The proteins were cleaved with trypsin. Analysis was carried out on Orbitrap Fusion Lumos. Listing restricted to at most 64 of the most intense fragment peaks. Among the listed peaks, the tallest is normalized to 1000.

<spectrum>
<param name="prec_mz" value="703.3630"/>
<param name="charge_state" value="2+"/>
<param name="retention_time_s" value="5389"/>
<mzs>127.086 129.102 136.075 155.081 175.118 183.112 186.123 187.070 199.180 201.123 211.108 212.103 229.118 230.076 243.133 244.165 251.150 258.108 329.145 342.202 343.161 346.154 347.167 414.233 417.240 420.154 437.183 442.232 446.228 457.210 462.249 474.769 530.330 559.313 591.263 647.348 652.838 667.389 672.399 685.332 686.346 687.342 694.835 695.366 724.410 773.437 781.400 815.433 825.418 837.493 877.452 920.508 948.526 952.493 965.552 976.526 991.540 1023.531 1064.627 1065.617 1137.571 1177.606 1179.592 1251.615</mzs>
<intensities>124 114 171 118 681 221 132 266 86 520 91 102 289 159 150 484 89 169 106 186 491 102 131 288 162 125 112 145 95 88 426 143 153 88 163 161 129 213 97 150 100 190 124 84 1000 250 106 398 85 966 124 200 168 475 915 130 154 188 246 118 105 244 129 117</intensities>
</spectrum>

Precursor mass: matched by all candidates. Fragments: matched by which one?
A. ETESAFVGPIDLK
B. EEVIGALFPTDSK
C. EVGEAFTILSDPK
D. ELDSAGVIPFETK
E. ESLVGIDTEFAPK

Option C.

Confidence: near certain
Fragment annotation: 129.102 is y_1-H2O+, 201.123 is a_2+, 211.108 is b_2-H2O+, 229.118 is b_2+, 244.165 is y_2+, 446.228 is y_4+, 559.313 is y_5+, 672.399 is y_6+, 773.437 is y_7+, 920.508 is y_8+, 991.540 is y_9+, 1177.606 is y_11+